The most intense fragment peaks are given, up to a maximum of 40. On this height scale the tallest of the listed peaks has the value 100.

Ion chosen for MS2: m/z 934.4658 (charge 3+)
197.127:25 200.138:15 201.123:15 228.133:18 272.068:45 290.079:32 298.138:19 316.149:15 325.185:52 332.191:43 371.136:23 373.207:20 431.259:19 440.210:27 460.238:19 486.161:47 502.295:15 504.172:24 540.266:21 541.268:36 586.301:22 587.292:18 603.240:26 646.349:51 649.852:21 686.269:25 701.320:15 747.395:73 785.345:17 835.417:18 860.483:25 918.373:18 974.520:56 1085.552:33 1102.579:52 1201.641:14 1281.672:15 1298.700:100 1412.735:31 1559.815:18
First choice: EC(cam)VN(deam)VTVDPVQFNPVQNLTGSAVGQK (confidence 0.99)
Calculated mass: 2800.3702 Da
Mass error: +1.9 ppm
Cleavages seen: 15 of 25
Neutral mass: 2800.376 Da
Identified fragments: 1298.700 y13, 747.395 y8, 974.520 y10, 325.185 PVQ internal, 1102.579 y11, 646.349 y7, 486.161 b4-18, 272.068 b2-18, 332.191 y3, 1085.552 y11-17, 290.079 b2, 1412.735 y14, 440.210 DPVQ internal, 603.240 b5, 860.483 y9, 197.127 PV internal, 504.172 b4, 371.136 b3-18, 649.852 y13^2, 298.138 N(deam)VT-18 internal, 431.259 y4, 228.133 VQ internal, 1559.815 y15, 785.345 b7-18, 1281.672 y13-17, 200.138 VQ-28 internal, 502.295 y5, 316.149 N(deam)VT internal, 201.123 VT internal, 1201.641 y12

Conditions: Enzymatic digestion was performed using trypsin. The spectra come from Q Exactive Plus, and fragmentation was by HCD.